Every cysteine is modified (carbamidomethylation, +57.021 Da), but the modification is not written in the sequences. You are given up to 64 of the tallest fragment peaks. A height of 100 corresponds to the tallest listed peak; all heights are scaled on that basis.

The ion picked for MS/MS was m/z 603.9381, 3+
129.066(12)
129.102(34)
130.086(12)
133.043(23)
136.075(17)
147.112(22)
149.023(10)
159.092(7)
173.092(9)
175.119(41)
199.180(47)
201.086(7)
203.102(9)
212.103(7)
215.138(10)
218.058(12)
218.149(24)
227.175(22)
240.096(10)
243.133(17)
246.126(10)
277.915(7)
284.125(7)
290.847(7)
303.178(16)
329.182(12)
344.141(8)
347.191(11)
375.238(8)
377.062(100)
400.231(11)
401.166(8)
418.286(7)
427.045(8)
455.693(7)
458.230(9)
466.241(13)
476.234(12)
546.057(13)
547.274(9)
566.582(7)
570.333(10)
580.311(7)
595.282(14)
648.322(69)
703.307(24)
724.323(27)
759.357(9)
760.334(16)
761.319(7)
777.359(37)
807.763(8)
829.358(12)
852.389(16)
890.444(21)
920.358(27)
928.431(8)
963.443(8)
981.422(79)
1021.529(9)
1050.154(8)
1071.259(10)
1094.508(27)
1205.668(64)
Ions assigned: 129.102 = y(1)-H2O; 130.086 = y(1)-NH3; 133.043 = C(cam) immonium; 147.112 = y(1); 218.149 = y(2); 329.182 = y(3)-H2O; 347.191 = y(3); 401.166 = int EDGV; 476.234 = y(4); 547.274 = y(5); 648.322 = y(6); 703.307 = b(6); 759.357 = y(7)-H2O; 760.334 = b(7); 777.359 = y(7); 890.444 = y(8); 920.358 = b(8)
Rank 1: (+43.01)-KMEDGVGCLETAEEAK
ID confidence: 45%
Also possible: K(+43.01)MEDGVGCLETAEEAK (confidence 5%); none of these (confidence 50%)
Same sequence; the site is what is uncertain.

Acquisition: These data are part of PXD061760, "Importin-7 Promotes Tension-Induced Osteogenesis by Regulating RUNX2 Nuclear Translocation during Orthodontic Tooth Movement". Organism(s): Rattus norvegicus. Experimental condition: material: bone marrow mesenchymal stem cells (lysate); pull-down: anti-IPO7 antibody; extract: immunoprecipitate. The proteins underwent trypsin digestion. Instrument of acquisition: Q Exactive. Fragments with a clear isotope pattern were recalculated as singly charged ions.